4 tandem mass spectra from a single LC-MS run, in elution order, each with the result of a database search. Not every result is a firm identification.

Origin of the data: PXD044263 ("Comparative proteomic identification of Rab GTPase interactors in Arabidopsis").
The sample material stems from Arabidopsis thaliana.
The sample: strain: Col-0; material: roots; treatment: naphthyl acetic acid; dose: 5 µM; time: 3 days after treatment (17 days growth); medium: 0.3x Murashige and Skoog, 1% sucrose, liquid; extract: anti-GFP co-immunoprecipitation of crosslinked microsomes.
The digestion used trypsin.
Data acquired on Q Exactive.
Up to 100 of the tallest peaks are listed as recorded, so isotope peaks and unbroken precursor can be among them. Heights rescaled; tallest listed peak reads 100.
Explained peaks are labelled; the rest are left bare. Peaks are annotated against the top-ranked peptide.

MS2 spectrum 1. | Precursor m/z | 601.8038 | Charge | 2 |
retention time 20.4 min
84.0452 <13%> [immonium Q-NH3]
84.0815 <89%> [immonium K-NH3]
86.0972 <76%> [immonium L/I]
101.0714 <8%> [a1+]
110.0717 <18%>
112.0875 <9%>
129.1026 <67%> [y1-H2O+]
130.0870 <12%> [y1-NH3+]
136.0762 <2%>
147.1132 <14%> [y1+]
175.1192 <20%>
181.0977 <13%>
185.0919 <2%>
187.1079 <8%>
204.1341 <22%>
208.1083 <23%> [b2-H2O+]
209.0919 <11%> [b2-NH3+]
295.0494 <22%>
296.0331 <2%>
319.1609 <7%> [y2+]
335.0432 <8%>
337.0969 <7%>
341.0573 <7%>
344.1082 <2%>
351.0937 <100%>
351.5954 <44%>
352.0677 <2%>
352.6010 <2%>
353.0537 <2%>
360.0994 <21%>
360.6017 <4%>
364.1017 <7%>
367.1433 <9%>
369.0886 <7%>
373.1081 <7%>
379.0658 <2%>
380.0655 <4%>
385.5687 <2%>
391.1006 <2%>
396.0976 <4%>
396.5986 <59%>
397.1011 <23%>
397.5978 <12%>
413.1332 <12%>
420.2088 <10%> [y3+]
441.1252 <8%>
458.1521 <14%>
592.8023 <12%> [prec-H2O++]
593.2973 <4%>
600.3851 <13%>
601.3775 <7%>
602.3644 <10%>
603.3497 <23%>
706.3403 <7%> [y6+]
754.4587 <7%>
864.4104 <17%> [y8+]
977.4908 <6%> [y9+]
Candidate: QPIGTSAQTD[+57.0215]K
Estimated confidence: 75%

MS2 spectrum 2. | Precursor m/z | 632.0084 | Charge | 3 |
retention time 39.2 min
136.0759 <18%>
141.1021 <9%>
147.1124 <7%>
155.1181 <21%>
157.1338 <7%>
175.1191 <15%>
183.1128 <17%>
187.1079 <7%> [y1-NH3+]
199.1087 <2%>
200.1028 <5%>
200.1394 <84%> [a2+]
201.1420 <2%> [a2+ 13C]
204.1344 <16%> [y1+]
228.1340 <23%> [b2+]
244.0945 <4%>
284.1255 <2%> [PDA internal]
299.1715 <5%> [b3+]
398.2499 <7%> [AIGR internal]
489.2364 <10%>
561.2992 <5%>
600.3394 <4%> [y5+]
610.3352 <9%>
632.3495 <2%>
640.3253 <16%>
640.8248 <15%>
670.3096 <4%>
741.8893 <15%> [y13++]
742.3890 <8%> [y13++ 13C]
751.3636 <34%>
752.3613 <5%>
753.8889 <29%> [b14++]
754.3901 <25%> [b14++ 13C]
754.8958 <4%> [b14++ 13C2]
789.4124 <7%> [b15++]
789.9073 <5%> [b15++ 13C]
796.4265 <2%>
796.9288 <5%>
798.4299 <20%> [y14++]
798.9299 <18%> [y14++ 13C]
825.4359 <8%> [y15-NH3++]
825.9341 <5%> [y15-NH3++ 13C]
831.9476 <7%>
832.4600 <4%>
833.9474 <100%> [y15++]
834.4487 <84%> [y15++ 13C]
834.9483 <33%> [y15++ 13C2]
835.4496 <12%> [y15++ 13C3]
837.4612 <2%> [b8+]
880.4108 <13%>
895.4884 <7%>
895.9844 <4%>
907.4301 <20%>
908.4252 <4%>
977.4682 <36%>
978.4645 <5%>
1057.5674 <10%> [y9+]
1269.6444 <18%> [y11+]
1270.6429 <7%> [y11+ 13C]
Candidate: NIAIGRPDEATRPDALK[+57.0215]
Estimated confidence: 40%

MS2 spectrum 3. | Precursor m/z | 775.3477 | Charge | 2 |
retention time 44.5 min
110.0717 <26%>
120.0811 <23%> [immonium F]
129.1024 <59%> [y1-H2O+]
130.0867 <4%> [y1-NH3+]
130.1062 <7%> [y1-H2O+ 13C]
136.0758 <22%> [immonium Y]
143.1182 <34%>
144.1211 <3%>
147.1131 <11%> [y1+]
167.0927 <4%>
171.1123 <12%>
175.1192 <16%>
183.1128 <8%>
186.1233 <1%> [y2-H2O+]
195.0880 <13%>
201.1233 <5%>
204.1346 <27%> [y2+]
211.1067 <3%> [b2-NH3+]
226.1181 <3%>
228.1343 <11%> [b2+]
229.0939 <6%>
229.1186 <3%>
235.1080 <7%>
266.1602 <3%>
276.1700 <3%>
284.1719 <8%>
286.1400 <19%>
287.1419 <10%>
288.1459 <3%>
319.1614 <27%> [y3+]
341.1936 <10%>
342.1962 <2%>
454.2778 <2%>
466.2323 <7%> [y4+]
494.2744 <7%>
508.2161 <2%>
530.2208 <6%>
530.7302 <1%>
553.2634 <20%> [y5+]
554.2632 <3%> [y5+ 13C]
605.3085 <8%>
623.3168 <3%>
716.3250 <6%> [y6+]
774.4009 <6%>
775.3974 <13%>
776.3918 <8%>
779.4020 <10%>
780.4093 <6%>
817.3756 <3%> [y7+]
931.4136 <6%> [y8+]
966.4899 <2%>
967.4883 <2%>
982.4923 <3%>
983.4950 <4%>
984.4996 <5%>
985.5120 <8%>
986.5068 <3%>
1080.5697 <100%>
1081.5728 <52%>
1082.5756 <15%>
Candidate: LNNNYNTYSFN[+0.9840]GK
Estimated confidence: 99%

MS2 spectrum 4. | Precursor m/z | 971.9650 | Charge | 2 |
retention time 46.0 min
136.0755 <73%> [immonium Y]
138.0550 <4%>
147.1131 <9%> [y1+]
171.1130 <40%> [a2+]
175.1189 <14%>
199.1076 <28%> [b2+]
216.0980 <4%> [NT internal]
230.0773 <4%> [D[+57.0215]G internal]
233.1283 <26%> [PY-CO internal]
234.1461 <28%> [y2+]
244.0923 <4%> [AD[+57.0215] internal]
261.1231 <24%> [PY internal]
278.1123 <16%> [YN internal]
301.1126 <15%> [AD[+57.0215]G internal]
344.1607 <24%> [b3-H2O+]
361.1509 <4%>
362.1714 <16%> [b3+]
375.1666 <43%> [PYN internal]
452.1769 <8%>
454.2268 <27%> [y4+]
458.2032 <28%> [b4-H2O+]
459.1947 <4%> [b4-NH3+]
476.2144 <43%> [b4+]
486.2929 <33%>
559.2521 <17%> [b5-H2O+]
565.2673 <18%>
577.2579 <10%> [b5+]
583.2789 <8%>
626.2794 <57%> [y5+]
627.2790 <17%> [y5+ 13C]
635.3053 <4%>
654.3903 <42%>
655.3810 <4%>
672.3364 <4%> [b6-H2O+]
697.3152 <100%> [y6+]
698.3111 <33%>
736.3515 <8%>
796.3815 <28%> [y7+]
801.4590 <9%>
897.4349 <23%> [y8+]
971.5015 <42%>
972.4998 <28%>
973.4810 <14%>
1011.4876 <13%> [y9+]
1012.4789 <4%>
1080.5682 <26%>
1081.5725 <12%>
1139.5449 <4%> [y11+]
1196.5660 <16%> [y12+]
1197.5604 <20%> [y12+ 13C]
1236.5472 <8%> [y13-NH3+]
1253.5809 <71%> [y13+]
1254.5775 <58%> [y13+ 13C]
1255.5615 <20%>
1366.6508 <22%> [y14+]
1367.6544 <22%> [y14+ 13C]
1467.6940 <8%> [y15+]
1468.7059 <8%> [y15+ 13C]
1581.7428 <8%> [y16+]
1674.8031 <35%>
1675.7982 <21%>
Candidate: TPYNTLGGGANTVAD[+57.0215]GYSK
Estimated confidence: 75%